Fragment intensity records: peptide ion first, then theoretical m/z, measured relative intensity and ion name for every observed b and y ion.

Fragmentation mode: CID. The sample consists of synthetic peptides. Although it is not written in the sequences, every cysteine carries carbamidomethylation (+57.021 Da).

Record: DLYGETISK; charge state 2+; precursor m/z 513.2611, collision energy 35
147.113; 0.1 "y1" / 229.118; 25.8 "b2" / 234.145; 3.1 "y2" /
289.163; 0.1 "y5(2+)" / 347.229; 9.5 "y3" / 392.182; 16.4 "b3" /
399.206; 16.9 "y7(2+)" / 448.277; 5.2 "y4" / 449.203; 3.4 "b4" /
455.748; 1.4 "y8(2+)" / 577.319; 4.0 "y5" / 578.246; 4.0 "b5" /
634.341; 52.2 "y6" / 679.293; 0.9 "b6" / 792.377; 2.3 "b7" /
797.404; 100.0 "y7" / 879.409; 2.4 "b8" / 910.488; 0.1 "y8"

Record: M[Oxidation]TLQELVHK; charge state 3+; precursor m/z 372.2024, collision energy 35
142.589; 0.9 "y2(2+)" / 147.113; 41.5 "y1" / 192.124; 3.8 "y3(2+)" /
248.666; 62.0 "y4(2+)" / 249.090; 62.0 "b2" / 284.172; 16.8 "y2" /
313.187; 26.8 "y5(2+)" / 362.174; 12.0 "b3" / 377.216; 26.5 "y6(2+)" /
383.240; 55.6 "y3" / 433.758; 93.7 "y7(2+)" / 484.282; 100.0 "y8(2+)" /
484.747; 100.0 "b8(2+)" / 490.233; 31.5 "b4" / 496.324; 19.2 "y4" /
619.276; 19.2 "b5" / 625.367; 13.7 "y5" / 732.360; 1.4 "b6" /
753.425; 5.3 "y6" / 831.428; 1.6 "b7" / 866.509; 0.9 "y7"

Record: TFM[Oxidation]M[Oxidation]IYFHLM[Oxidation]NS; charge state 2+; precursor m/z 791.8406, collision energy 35
249.123; 3.4 "b2" / 367.128; 19.0 "y3" / 396.159; 6.4 "b3" /
464.205; 5.5 "y7(2+)" / 480.212; 9.9 "y4" / 543.194; 12.6 "b4" /
552.238; 12.8 "b8(2+)" / 594.265; 14.6 "y9(2+)" / 608.780; 22.4 "b9(2+)" /
617.271; 38.2 "y5" / 656.278; 37.6 "b5" / 667.783; 56.8 "y10(2+)" /
682.298; 68.3 "b10(2+)" / 739.319; 100.0 "b11(2+)" / 741.317; 17.2 "y11(2+)" /
764.340; 87.0 "y6" / 819.342; 18.4 "b6" / 927.403; 66.3 "y7" /
966.410; 24.2 "b7" / 1040.487; 18.3 "y8" / 1103.469; 21.0 "b8" /
1187.522; 20.7 "y9" / 1216.553; 25.6 "b9" / 1334.558; 8.8 "y10" /
1363.588; 28.3 "b10"

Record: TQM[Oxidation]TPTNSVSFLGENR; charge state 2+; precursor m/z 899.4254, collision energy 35
289.162; 10.7 "y2" / 377.149; 5.1 "b3" / 418.204; 5.0 "y3" /
461.243; 2.0 "y8(2+)" / 475.226; 62.8 "y4" / 478.197; 20.5 "b4" /
588.310; 39.8 "y5" / 612.304; 1.2 "y11(2+)" / 660.831; 9.8 "y12(2+)" /
676.297; 4.2 "b6" / 711.355; 3.7 "y13(2+)" / 735.378; 33.1 "y6" /
784.872; 36.5 "y14(2+)" / 790.340; 7.7 "b7" / 822.410; 98.9 "y7" /
848.902; 4.6 "y15(2+)" / 877.372; 11.0 "b8" / 921.479; 22.3 "y8" /
976.440; 17.0 "b9" / 1008.511; 35.2 "y9" / 1063.472; 5.9 "b10" /
1122.554; 13.0 "y10" / 1210.541; 8.6 "b11" / 1223.601; 4.0 "y11" /
1320.654; 100.0 "y12" / 1323.625; 21.4 "b12" / 1380.646; 2.0 "b13" /
1421.702; 26.9 "y13" / 1509.689; 5.6 "b14" / 1568.737; 11.9 "y14" /
1623.732; 4.7 "b15"

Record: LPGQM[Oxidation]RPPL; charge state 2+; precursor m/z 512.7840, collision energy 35
211.144; 1.8 "b2" / 229.155; 1.3 "y2" / 268.166; 0.5 "b3" /
315.176; 0.1 "y5(2+)" / 326.207; 5.3 "y3" / 350.184; 0.2 "b6(2+)" /
379.205; 0.9 "y6(2+)" / 396.224; 1.9 "b4" / 407.716; 3.2 "y7(2+)" /
447.237; 3.2 "b8(2+)" / 456.242; 100.0 "y8(2+)" / 482.309; 3.3 "y4" /
543.260; 0.6 "b5" / 629.344; 5.5 "y5" / 699.361; 2.8 "b6" /
757.403; 1.2 "y6" / 796.413; 0.4 "b7" / 814.424; 10.3 "y7" /
893.466; 0.2 "b8" / 911.477; 1.4 "y8"

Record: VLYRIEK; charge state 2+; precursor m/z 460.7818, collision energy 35
147.113; 7.1 "y1" / 213.160; 13.0 "b2" / 266.666; 0.1 "b4(2+)" /
273.174; 0.1 "y4(2+)" / 276.155; 2.2 "y2" / 323.208; 0.1 "b5(2+)" /
354.706; 9.7 "y5(2+)" / 376.223; 0.5 "b3" / 387.729; 1.0 "b6(2+)" /
389.239; 2.5 "y3" / 411.248; 29.8 "y6(2+)" / 532.324; 5.6 "b4" /
545.341; 7.7 "y4" / 645.408; 7.8 "b5" / 708.404; 100.0 "y5" /
774.451; 46.5 "b6" / 821.488; 15.3 "y6"

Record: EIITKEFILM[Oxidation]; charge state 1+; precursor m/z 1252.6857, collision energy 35
356.218; 0.4 "b3" / 392.221; 0.5 "y3" / 457.266; 3.7 "b4" /
539.290; 1.2 "y4" / 585.361; 8.7 "b5" / 668.332; 2.0 "y5" /
714.403; 38.2 "b6" / 796.427; 7.8 "y6" / 861.472; 32.7 "b7" /
897.475; 13.5 "y7" / 974.556; 78.7 "b8" / 1010.559; 7.5 "y8" /
1087.640; 100.0 "b9" / 1123.643; 2.1 "y9"

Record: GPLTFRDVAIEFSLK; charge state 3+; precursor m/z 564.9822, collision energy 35
174.118; 0.2 "y3(2+)" / 260.197; 3.3 "y2" / 268.166; 12.2 "b3" /
312.174; 2.0 "y5(2+)" / 336.695; 3.8 "b6(2+)" / 347.229; 4.0 "y3" /
368.716; 26.3 "y6(2+)" / 369.213; 26.3 "b4" / 394.208; 5.1 "b7(2+)" /
404.234; 7.8 "y7(2+)" / 453.768; 2.5 "y8(2+)" / 479.261; 27.2 "b9(2+)" /
494.297; 31.9 "y4" / 511.282; 3.2 "y9(2+)" / 516.282; 3.4 "b5" /
535.803; 34.5 "b10(2+)" / 589.332; 10.1 "y10(2+)" / 600.325; 12.6 "b11(2+)" /
623.340; 57.1 "y5" / 662.867; 70.9 "y11(2+)" / 672.383; 5.6 "b6" /
673.859; 5.1 "b12(2+)" / 713.390; 87.7 "y12(2+)" / 717.375; 6.8 "b13(2+)" /
736.424; 61.8 "y6" / 769.932; 100.0 "y13(2+)" / 773.917; 3.2 "b14(2+)" /
787.410; 4.2 "b7" / 807.461; 66.5 "y7" / 886.478; 12.4 "b8" /
906.529; 2.2 "y8" / 957.515; 16.3 "b9" / 1021.556; 3.0 "y9" /
1070.599; 1.4 "b10" / 1199.642; 0.5 "b11"

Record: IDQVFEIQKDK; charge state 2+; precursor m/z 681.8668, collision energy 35
229.118; 3.9 "b2" / 262.140; 6.5 "y2" / 316.192; 0.2 "y5(2+)" /
357.177; 23.6 "b3" / 380.714; 0.3 "y6(2+)" / 390.235; 7.6 "y3" /
454.248; 2.2 "y7(2+)" / 456.245; 8.2 "b4" / 503.782; 1.7 "y8(2+)" /
518.293; 13.7 "y4" / 551.301; 2.6 "b9(2+)" / 567.811; 37.1 "y9(2+)" /
603.314; 3.3 "b5" / 608.814; 1.1 "b10(2+)" / 625.325; 44.8 "y10(2+)" /
631.377; 25.2 "y5" / 732.356; 7.5 "b6" / 760.420; 28.6 "y6" /
845.440; 5.8 "b7" / 907.488; 100.0 "y7" / 973.499; 3.4 "b8" /
1006.557; 29.9 "y8" / 1101.594; 1.2 "b9" / 1134.615; 4.9 "y9" /
1216.621; 12.6 "b10" / 1249.642; 2.7 "y10"